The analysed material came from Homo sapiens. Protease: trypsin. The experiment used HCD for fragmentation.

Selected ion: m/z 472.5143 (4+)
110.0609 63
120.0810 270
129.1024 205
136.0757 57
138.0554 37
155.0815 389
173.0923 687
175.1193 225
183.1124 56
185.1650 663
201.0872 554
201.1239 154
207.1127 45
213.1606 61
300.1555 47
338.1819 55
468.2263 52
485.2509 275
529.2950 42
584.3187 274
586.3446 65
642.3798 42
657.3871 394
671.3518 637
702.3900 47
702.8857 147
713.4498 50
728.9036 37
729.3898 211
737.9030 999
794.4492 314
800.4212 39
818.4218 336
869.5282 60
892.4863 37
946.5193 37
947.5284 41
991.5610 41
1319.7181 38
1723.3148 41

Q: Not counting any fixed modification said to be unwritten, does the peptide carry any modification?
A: No reportable modification.

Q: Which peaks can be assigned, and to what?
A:
mz,ion
175.1193,y1
338.1819,y2
485.2509,y3
584.3187,y4
671.3518,y5
818.4218,y6
946.5193,y7
702.3900,y11^2+
737.9030,y12^2+
794.4492,y13^2+
201.0872,b2
300.1555,b3
468.2263,y3-NH3
728.9036,y12-H2O^2+
729.3898,y12-NH3^2+
173.0923,a2
185.1650,internal VI-CO
213.1606,internal VI
120.0810,immonium F
136.0757,immonium Y
947.5284,y7 iso1

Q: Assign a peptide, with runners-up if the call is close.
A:
  AEVIAGRMLKFSVFYR	99%

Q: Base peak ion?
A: m/z 737.9030 is identified as y12^2+, representing the last 12 residues (AGRMLKFSVFYR), charge 2+.

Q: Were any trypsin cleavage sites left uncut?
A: The missed-cleavage count is 2, with no cut after R7 and K10.

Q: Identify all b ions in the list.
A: b2 and b3.

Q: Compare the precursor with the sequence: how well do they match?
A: With a calculated m/z of 472.5132, the error comes to +2.3 ppm.